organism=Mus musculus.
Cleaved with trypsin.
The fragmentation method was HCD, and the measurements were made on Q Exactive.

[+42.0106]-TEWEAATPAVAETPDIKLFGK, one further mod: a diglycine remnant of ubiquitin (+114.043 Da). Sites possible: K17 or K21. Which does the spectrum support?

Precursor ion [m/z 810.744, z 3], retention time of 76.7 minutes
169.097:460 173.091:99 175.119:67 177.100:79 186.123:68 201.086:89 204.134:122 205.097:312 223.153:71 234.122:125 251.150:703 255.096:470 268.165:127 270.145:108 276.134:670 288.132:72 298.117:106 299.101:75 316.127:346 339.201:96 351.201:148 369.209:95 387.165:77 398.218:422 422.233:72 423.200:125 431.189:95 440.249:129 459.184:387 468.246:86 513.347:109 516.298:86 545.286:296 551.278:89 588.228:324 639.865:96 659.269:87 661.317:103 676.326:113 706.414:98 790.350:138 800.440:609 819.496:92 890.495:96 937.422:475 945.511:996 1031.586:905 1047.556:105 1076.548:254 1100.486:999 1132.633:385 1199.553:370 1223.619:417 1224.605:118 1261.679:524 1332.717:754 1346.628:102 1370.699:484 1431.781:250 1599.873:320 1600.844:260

The ion evidence from y(2) at 204.134 and y(3) at 351.201 matches a modified K17 and not a modification on K21. The modification resides on K17; written in full, [+42.0106]-TEWEAATPAVAETPDIK[+114.0429]LFGK.

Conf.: 99%
Fragment matches: 186.12 -> y(2)-H2O, 204.13 -> y(2), 255.10 -> b(2)-H2O, 268.17 -> internal PAV, 270.15 -> internal ATP, 339.20 -> internal PAVA, 351.20 -> y(3), 387.17 -> internal WEA, 431.19 -> a(3), 459.18 -> b(3), 468.25 -> internal PAVAE, 516.30 -> y(8)^2, 588.23 -> b(4), 659.27 -> b(5), 706.41 -> y(5), 800.44 -> y(14)^2, 819.50 -> y(6), 1031.59 -> y(8), 1132.63 -> y(9), 1261.68 -> y(10), 1332.72 -> y(11), 1431.78 -> y(12), 1599.87 -> y(14)